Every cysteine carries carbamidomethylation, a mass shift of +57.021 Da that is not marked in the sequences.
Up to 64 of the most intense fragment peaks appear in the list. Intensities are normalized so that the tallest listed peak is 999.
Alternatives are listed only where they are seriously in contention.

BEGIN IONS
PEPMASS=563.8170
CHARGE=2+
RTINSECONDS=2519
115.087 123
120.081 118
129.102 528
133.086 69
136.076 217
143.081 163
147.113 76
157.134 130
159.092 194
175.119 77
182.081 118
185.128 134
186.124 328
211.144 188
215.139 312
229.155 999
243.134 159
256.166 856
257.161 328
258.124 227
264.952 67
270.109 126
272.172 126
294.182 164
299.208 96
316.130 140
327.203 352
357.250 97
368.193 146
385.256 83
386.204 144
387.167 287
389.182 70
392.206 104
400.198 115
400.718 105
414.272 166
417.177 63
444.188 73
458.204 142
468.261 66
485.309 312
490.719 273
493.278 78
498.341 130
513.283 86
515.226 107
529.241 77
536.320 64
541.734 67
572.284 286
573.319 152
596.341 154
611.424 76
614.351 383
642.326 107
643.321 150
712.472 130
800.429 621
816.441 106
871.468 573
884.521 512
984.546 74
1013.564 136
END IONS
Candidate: AAIAWEAGKPL
Match confidence: 0.99
Calculated mass: 1125.6182 Da; Matched intensity: 60%; Backbone bonds with an ion: 8 of 10; Cleavage: one end was not made by the enzyme; Order taken from the database: P10-L11
Marked peaks:
ion	m/z
y2	229.155
y3	357.250
y4	414.272
y5	485.309
y6	614.351
y7	800.429
y7^2	400.718
y8	871.468
y9	984.546
b2	143.081
b3	256.166
b4	327.203
b5	513.283
b6	642.326
y2-H2O	211.144
y6-H2O	596.341
y7-NH3^2	392.206
a2	115.087
a4	299.208
int(AI-CO)	157.134
int(AI)	185.128
int(GK)	186.124
int(AGK)	257.161
int(AW)	258.124
int(WE)	316.130
int(EAGK)	386.204
int(AWE)	387.167
int(WEAG)	444.188
int(AWEA)	458.204
imm. W	159.092

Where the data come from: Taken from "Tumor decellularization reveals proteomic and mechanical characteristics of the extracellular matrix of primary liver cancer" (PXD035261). The sample was obtained from Homo sapiens. The study characterizes the extracellular matrix of primary liver cancers (hepatocellular carcinoma and cholangiocarcinoma) by decellularizing tumor and adjacent liver tissue and profiling the matrix proteome, alongside mechanical testing. Tumor and adjacent non-tumor matrix scaffolds from patients were analyzed by label-free proteomics, some with repeat injections. Proteolysis was carried out with trypsin. Instrument = Orbitrap Fusion Lumos; fragmentation = HCD.